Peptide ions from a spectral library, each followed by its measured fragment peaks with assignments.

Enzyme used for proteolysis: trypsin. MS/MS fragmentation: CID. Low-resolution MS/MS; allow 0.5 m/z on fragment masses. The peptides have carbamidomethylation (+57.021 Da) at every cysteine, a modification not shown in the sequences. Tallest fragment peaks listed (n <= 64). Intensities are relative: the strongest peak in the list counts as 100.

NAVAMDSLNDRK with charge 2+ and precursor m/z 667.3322
248.16=5
268.22=10 "b3-NH3"
285.20=34 "b3"
297.22=6
303.25=19 "y2"
319.28=7
356.26=12 "b4"
366.25=14
384.20=6
390.31=14
424.37=7 "y7^2"
437.17=13
454.35=6
455.21=5
481.10=8
482.27=5
487.26=6 "b5"
489.67=9 "y8^2"
503.23=6
516.37=5
517.22=5
525.20=30 "y9^2"
525.81=20
532.24=18 "y4"
537.58=8
538.29=14
539.21=7
574.93=88 "y10^2"
585.09=9
684.31=6
732.40=70 "y6"
733.42=22 "y6+i"
755.35=5
756.34=6
760.38=21
761.43=5
813.32=5
829.43=6 "y7-H2O"
830.52=7
847.43=49 "y7"
848.42=18 "y7+i"
861.48=51
862.47=26
863.46=5
925.41=5
926.47=7
932.50=14
933.57=6
978.48=48 "y8"
979.47=25 "y8+i"
997.44=8
1019.57=9
1020.61=6
1031.35=18 "b10"
1032.48=13
1049.49=100 "y9"
1050.48=43 "y9+i"
1067.67=7
1115.49=7
1133.55=21
1134.67=8
1148.52=12 "y10"
1149.59=9 "y10+i"
1187.56=5 "b11"
Chance of being right: 99%

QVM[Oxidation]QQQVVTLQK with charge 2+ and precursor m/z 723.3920
258.24=8 "y2-NH3"
275.26=11 "y2"
358.27=13 "b3-NH3"
388.17=19 "y3"
444.40=12
445.38=9
486.27=11 "b4-NH3"
489.31=100 "y4"
490.35=19 "y4+i"
498.52=9
511.64=9
530.36=12
549.39=8
555.07=25
555.99=8
586.74=18
587.47=24
588.43=54 "y5"
589.42=17 "y5+i"
590.34=10
592.50=10
597.28=9
631.30=8 "b5"
637.34=8
642.58=28
741.33=8 "b6-H2O"
742.39=15 "b6-NH3"
774.41=18
775.43=8
776.42=9
815.53=33 "y7"
816.54=10 "y7+i"
824.43=8
825.44=12
840.54=12
841.45=57 "b7-NH3"
842.46=14 "b7-NH3+i"
858.48=8 "b7"
875.52=11
889.40=17
890.47=11
939.53=21 "b8-H2O"
940.50=22 "b8-NH3"
943.62=21 "y8"
952.37=12
957.54=21 "b8"
958.54=9 "b8+i"
995.64=15
996.56=9
1002.58=9
1041.51=9 "b9-NH3"
1051.51=11
1054.61=9 "y9-NH3"
1059.54=25
1060.53=17
1071.63=20 "y9"
1072.64=10 "y9+i"
1089.53=8
1136.62=9
1154.71=12 "b10-NH3"
1218.69=22 "y10"
1219.68=8 "y10+i"
1297.63=10
1298.64=9
Chance of being right: 99%

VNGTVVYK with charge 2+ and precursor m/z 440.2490
129.11=6 "y1-H2O"
130.16=7 "y1-NH3"
147.08=10 "y1"
159.08=14
169.09=6
173.09=8
183.15=7
187.11=7
197.09=7 "b2-NH3"
214.11=15 "b2"
253.14=7 "b3-H2O"
309.21=6
310.25=24 "y2"
312.30=6
315.24=23
316.30=54
355.25=9 "b4-NH3"
357.59=7
358.37=11
364.36=7
366.89=35
448.18=6
449.23=20
454.27=7 "b5-NH3"
508.33=34 "y4"
528.13=6
545.20=5
546.22=11
549.17=7
552.55=7
553.25=9 "b6-NH3"
561.94=15
563.20=46
564.21=38
565.27=10
574.54=11
577.31=5
603.24=9
609.33=11 "y5"
611.48=15
648.40=5 "y6-H2O"
650.30=7
651.33=11
660.29=61
661.32=15
666.35=100 "y6"
667.35=6 "y6+i"
678.36=22
679.29=7
690.39=6
715.44=5 "b7-H2O"
716.36=11 "b7-NH3"
727.39=16
732.29=6
745.34=34
746.37=5
749.26=14
750.32=21
751.31=6
763.38=23 "y7-NH3"
773.45=5
780.41=31 "y7"
806.48=6
807.34=6
Chance of being right: 99%

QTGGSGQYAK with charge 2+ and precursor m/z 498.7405
147.07=19 "y1"
184.14=17
195.14=7
212.17=17 "b2-H2O"
213.20=8
218.19=29 "y2"
230.20=8 "b2"
299.36=8
309.46=7
318.39=18
327.12=22 "b4-NH3"
346.82=18
351.23=11
358.51=7
367.02=13
368.19=10
369.27=7
375.38=51
413.32=7 "b5-H2O"
414.29=35
415.24=9
416.52=10
420.04=9
421.05=16
422.07=7
509.32=18 "y4"
549.32=10 "y5-NH3"
563.25=8
566.33=96 "y5"
567.37=23 "y5+i"
580.25=11
581.31=27
598.33=43 "b7-H2O"
599.35=24
623.72=9
624.50=11
633.05=24
635.40=8 "y6-H2O"
653.39=32 "y6"
654.38=10 "y6+i"
661.60=12
673.68=7
692.39=8 "y7-H2O"
697.58=13
710.39=22 "y7"
711.39=8 "y7+i"
733.44=9
737.44=7
743.50=10
744.38=21
745.33=6
761.47=26
762.42=33
763.39=11
767.40=100 "y8"
768.43=32 "y8+i"
814.41=9
815.41=22
816.47=9
832.41=36 "b9-H2O"
833.45=32
834.40=7
850.49=15 "b9"
868.59=8 "y9"
Chance of being right: 99%

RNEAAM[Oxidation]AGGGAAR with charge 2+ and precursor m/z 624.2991
175.16=20 "y1"
254.30=19
372.30=25 "a3"
374.14=17 "y4"
383.29=17 "b3-NH3"
395.25=16
399.34=30
400.30=36 "b3"
412.28=15
420.01=19
422.95=16
425.84=52
432.56=19
434.12=33
434.85=29
443.18=31
446.99=25
450.94=27
466.29=30 "b10^2"
471.11=40 "b4"
472.18=19
475.84=18
478.47=18
488.26=50 "y6"
488.96=37
497.34=16
533.54=19
541.08=19
542.07=65 "b5"
542.98=41
544.86=46
545.85=55
546.85=100
549.48=46
608.23=22
642.36=55
643.73=28
679.36=15
696.45=39
706.36=21 "y8"
713.46=50
714.45=16
760.30=22 "b7"
784.35=79
785.49=43
850.15=41
853.49=16
867.60=32
913.56=36
914.57=43
921.35=19
981.55=14
982.56=16
992.61=23
1002.24=17 "b11"
1003.60=15
1009.46=49
1010.54=31
1027.61=68
1028.51=34
1038.95=31
1070.52=25
1073.43=14 "b12"
1124.65=15
Chance of being right: 99%

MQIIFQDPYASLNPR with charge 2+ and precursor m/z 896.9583
260.17=5 "b2"
272.28=5 "y2"
373.25=25 "b3"
374.28=6 "b3+i"
386.33=12 "y3"
458.29=6 "a4"
486.31=14 "b4"
499.38=6 "y4"
520.34=5
586.36=33 "y5"
587.40=8 "y5+i"
617.39=7
633.40=11 "b5"
654.68=5
657.44=15 "y6"
686.73=17
687.58=20
744.46=6 "b6-NH3"
745.38=5
761.39=15 "b6"
762.42=8 "b6+i"
767.65=11 "y13^2"
820.51=5 "y7"
917.50=100 "y8"
918.51=34 "y8+i"
919.61=7
945.64=5
946.55=13
947.55=12
948.52=12
1019.72=4
1027.75=7
1032.54=78 "y9"
1033.58=35 "y9+i"
1034.59=7
1074.52=6
1075.59=10
1096.30=6
1096.99=10
1136.57=6 "b9"
1143.61=5 "y10-NH3"
1160.59=48 "y10"
1161.64=27 "y10+i"
1162.56=5
1207.55=19 "b10"
1208.56=12 "b10+i"
1209.45=6
1294.51=5 "b11"
1307.69=66 "y11"
1308.68=44 "y11+i"
1309.64=10
1372.70=5
1373.75=6
1390.74=6 "b12-NH3"
1407.72=8 "b12"
1408.69=6 "b12+i"
1420.72=25 "y12"
1421.69=18 "y12+i"
1422.77=6
1521.73=20 "b13"
1522.69=12 "b13+i"
1523.75=7
1533.91=11 "y13"
1534.93=11 "y13+i"
Chance of being right: 99%